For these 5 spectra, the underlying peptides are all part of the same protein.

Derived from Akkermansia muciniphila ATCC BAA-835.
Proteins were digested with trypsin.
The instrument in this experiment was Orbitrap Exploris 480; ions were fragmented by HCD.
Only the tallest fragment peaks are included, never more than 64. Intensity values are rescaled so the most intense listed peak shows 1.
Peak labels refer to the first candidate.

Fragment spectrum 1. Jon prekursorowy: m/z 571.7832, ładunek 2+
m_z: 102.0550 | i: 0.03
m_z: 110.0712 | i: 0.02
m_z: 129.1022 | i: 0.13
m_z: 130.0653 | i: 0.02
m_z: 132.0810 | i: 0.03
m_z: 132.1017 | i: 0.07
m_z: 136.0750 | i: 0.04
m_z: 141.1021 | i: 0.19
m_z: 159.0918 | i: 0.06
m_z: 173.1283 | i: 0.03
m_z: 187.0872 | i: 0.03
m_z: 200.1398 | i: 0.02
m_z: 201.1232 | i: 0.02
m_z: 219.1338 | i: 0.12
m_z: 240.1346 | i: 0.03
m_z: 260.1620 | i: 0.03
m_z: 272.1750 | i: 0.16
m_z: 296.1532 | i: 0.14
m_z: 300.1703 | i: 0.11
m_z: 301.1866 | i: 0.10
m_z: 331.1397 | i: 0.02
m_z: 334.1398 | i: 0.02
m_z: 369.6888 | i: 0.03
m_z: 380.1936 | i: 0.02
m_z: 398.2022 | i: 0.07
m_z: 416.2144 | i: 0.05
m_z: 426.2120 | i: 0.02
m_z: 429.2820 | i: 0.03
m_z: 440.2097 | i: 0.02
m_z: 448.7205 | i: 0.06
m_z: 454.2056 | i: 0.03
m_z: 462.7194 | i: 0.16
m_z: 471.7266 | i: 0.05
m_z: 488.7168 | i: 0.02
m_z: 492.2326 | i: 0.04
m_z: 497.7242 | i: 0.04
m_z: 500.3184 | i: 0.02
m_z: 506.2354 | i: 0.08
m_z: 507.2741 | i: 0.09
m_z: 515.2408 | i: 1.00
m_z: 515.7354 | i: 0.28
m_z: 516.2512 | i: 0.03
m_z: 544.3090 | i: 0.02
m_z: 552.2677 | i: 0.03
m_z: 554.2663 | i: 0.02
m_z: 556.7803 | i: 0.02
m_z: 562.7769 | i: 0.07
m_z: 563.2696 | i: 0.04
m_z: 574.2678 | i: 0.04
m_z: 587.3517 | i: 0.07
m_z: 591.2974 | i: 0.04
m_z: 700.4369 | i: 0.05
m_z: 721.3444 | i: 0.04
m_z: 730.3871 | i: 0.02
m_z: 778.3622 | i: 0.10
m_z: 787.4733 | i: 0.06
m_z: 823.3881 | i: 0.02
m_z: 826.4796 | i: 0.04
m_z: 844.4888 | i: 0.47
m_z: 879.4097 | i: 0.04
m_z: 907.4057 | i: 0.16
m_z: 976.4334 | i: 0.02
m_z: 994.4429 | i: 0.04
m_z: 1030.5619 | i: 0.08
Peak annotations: 102.06 (immonium E); 132.10 (y1); 136.08 (immonium Y); 201.12 (y2-H2O); 219.13 (y2); 296.15 (b4(2+)); 334.14 (FGE internal); 369.69 (b5(2+)); 398.20 (b6(2+)); 454.21 (b7-NH3(2+)); 462.72 (b7(2+)); 497.72 (b8-NH3(2+)); 506.24 (b8(2+)); 552.27 (y5); 562.78 (precursor-H2O(2+)); 563.27 (precursor-NH3(2+)); 574.27 (b4-NH3); 591.30 (b4); 721.34 (b5-NH3); 778.36 (b6-NH3); 823.39 (y7); 907.41 (b7-NH3); 994.44 (b8-NH3)
First choice: YRRDFGESL
Match confidence: 0.99

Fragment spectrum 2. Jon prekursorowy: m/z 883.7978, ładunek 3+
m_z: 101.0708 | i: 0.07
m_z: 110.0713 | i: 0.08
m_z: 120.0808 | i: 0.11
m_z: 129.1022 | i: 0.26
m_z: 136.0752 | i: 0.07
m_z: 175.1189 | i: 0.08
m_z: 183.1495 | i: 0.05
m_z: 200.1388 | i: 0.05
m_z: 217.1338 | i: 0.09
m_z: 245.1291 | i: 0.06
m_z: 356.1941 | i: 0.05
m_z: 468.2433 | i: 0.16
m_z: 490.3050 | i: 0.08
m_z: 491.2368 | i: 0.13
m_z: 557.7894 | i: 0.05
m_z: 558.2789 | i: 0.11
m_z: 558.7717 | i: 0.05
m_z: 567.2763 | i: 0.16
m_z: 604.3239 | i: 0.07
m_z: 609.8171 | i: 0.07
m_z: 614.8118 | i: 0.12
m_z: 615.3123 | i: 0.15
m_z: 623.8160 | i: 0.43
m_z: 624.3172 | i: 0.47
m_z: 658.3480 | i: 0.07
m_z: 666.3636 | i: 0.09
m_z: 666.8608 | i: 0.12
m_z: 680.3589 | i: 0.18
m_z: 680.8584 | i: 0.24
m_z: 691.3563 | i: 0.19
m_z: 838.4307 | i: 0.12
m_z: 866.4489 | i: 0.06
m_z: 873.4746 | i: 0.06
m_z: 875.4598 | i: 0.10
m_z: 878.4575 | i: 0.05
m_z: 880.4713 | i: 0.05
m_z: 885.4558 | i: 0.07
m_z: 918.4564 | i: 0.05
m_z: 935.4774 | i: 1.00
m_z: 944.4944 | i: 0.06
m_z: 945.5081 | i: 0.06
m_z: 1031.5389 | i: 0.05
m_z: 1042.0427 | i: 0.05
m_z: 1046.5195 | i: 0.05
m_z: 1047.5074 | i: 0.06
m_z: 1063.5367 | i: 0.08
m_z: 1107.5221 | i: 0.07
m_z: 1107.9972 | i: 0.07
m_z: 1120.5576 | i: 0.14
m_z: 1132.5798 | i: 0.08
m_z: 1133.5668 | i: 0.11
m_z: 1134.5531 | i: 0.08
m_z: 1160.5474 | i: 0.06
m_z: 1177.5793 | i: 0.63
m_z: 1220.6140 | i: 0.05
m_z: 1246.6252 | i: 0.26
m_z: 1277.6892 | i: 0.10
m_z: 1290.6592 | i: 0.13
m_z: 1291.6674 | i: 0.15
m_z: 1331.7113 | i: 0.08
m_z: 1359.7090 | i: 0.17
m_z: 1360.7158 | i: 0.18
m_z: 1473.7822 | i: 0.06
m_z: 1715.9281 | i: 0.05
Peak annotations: 101.07 (immonium Q); 120.08 (immonium F); 175.12 (y1); 183.15 (a2); 217.13 (PF-CO internal); 245.13 (PF internal); 356.19 (IGGQ internal); 468.24 (y8(2+)); 491.24 (y4); 557.79 (b10-H2O(2+)); 558.28 (b10-NH3(2+)); 604.32 (y5); 614.81 (b11-H2O(2+)); 615.31 (b11-H2O(2+) iso1); 623.82 (b11(2+)); 624.32 (b11(2+) iso1); 680.36 (b12(2+)); 680.86 (b12(2+) iso1); 691.36 (y6); 838.43 (y7); 918.46 (y8-NH3); 935.48 (y8); 944.49 (b8); 1031.54 (b9); 1063.54 (y9); 1120.56 (y10); 1132.58 (b10); 1160.55 (y11-NH3); 1177.58 (y11); 1246.63 (b11); 1290.66 (y12); 1291.67 (y12 iso1); 1331.71 (a12); 1359.71 (b12); 1360.72 (b12 iso1)
First choice: IPFVRMEASTNLIGGQPFSIANMR
Match confidence: 0.99

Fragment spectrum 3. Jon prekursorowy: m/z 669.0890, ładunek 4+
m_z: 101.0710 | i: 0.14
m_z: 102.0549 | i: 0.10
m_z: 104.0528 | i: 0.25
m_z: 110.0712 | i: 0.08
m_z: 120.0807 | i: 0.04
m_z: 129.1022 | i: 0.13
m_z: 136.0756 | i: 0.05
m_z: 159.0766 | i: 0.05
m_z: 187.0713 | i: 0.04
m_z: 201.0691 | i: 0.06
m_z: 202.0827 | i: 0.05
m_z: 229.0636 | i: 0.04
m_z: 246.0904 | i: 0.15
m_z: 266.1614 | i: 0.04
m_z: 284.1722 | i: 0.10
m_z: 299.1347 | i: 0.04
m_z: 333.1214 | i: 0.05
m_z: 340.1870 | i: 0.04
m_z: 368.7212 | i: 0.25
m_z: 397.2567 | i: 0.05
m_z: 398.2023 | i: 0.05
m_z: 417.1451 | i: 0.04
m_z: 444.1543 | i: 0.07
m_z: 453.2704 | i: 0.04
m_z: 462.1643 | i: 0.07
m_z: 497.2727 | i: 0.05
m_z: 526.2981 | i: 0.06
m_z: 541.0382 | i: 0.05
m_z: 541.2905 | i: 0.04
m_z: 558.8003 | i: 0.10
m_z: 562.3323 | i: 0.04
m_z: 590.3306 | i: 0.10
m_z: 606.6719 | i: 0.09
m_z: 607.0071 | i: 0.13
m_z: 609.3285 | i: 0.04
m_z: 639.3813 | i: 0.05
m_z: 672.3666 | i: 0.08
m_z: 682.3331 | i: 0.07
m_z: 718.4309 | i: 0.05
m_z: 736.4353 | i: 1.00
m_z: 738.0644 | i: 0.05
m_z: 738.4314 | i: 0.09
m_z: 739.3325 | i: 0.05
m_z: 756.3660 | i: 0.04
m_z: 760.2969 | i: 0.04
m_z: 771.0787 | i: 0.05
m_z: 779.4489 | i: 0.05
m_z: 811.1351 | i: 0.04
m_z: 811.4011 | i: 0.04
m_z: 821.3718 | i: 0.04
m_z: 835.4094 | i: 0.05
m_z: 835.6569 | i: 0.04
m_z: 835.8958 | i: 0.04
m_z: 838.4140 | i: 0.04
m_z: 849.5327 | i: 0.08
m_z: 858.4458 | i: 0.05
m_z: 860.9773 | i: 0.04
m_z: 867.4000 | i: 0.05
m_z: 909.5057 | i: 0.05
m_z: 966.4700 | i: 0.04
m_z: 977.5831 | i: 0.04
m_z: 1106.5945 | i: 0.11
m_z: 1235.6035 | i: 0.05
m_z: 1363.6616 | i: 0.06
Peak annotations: 101.07 (immonium Q); 102.05 (immonium E); 104.05 (immonium M); 110.07 (immonium H); 120.08 (immonium F); 129.10 (y1-H2O); 136.08 (immonium Y); 159.08 (GE-CO internal); 187.07 (GE internal); 202.08 (NS internal); 229.06 (b2-NH3); 246.09 (b2); 266.16 (y2-H2O); 284.17 (y2); 299.13 (PSN internal); 333.12 (b3); 340.19 (PLE internal); 368.72 (y6(2+)); 397.26 (y3); 398.20 (PSNV internal); 444.15 (b4-H2O); 453.27 (IPLE internal); 462.16 (b4); 497.27 (PSNVV internal); 526.30 (y4); 590.33 (PLELH internal); 639.38 (y5); 718.43 (y6-H2O); 736.44 (y6); 738.06 (y19(3+)); 760.30 (b7); 977.58 (y8); 1106.59 (y19(2+))
First choice: MNSEPSNVVKFYNGEQIPLELHK
Match confidence: 0.99

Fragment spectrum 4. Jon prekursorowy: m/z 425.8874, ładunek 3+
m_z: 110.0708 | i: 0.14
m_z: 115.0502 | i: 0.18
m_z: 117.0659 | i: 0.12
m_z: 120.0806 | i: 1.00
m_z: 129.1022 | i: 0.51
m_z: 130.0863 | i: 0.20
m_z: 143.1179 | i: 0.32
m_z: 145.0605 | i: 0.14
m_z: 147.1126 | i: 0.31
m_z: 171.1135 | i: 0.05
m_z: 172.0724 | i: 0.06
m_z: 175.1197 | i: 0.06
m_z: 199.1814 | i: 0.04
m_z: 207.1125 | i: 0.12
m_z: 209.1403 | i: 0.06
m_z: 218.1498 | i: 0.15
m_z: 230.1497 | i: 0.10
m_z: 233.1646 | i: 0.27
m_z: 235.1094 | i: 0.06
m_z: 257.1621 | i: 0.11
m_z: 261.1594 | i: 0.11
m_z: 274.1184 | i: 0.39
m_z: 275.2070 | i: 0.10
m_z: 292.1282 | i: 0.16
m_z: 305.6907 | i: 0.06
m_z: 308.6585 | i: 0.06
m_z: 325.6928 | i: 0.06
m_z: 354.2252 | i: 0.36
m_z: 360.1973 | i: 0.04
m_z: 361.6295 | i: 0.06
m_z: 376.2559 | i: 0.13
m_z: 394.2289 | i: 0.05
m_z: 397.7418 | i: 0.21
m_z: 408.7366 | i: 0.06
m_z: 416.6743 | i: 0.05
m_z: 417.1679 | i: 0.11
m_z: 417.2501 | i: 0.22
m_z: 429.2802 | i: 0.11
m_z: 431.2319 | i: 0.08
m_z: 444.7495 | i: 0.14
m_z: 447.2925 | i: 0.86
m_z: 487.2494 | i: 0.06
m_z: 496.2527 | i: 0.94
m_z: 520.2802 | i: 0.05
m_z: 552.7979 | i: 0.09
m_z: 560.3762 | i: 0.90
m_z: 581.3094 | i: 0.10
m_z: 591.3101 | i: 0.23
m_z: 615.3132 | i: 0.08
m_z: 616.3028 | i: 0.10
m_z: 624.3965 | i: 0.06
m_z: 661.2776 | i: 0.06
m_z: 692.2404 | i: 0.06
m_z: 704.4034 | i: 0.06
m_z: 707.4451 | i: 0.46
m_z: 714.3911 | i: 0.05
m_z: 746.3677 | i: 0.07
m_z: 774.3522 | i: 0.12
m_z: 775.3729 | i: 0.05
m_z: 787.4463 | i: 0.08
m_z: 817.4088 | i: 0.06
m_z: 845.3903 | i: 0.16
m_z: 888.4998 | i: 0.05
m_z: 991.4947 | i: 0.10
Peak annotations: 115.05 (b2); 129.10 (y1-H2O); 130.09 (y1-NH3); 147.11 (y1); 172.07 (b3); 218.15 (y2); 394.23 (y7(2+)); 444.75 (y8(2+)); 487.25 (y9-H2O(2+)); 496.25 (y9(2+)); 552.80 (y10(2+)); 581.31 (y11(2+)); 787.45 (y7); 888.50 (y8); 991.49 (y9)
First choice: GGGICTNDRAIAK
Match confidence: 0.99

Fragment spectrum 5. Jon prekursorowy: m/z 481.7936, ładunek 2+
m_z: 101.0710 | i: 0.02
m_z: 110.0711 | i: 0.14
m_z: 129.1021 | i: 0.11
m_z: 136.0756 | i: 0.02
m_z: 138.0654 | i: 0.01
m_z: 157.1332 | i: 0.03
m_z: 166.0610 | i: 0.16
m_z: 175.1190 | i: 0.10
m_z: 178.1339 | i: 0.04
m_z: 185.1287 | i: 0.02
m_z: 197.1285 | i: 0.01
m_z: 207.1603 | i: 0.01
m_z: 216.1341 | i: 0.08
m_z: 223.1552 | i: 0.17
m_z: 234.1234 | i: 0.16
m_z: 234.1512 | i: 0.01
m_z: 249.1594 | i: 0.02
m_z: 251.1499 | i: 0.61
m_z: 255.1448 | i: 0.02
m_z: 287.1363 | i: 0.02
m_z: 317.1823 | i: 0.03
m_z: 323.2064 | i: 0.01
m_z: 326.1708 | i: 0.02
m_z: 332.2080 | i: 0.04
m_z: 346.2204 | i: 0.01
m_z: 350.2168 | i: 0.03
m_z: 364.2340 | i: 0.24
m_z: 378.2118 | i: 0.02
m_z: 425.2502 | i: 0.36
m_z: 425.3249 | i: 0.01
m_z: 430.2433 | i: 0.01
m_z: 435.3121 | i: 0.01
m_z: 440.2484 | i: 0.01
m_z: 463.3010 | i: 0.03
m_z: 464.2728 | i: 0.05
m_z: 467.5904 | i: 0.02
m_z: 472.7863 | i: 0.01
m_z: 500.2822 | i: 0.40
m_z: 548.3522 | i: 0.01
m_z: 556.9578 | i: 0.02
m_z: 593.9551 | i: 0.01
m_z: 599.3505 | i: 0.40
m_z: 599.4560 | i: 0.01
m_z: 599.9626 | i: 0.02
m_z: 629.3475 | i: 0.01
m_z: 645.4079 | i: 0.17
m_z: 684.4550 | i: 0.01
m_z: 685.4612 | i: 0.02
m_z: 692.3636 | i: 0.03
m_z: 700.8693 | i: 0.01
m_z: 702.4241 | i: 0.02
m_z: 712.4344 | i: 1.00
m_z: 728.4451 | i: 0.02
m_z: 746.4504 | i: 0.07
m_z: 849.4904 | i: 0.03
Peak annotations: 110.07 (immonium H); 175.12 (y1); 197.13 (VP internal); 223.16 (a2); 251.15 (b2); 287.14 (y2-NH3); 326.17 (PVE internal); 346.22 (b3-H2O); 350.22 (HLV internal); 364.23 (b3); 425.25 (y7(2+)); 463.30 (b4); 472.79 (precursor-H2O(2+)); 500.28 (y4); 599.35 (y5); 712.43 (y6); 849.49 (y7)
First choice: LHLVPVER
Match confidence: 0.99
Probable co-eluting peptide: SKTPIIFR, charge 2, m/z 481.30; its peaks: 216.13 (b2); 317.18 (b3); 548.35 (y4); 645.41 (y5); 746.45 (y6)

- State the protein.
  Tryptophanase (Amuc_1995, B2UP35).

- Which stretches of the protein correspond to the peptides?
  MNSEPSNVVKFYNGEQIPLELHK (1-23), LHLVPVER (30-37), IPFVRMEASTNLIGGQPFSIANMR (189-212), GGGICTNDRAIAK (277-289), YRRDFGESL (479-487).

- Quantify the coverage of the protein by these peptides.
  16% coverage, from 77 of 487 residues.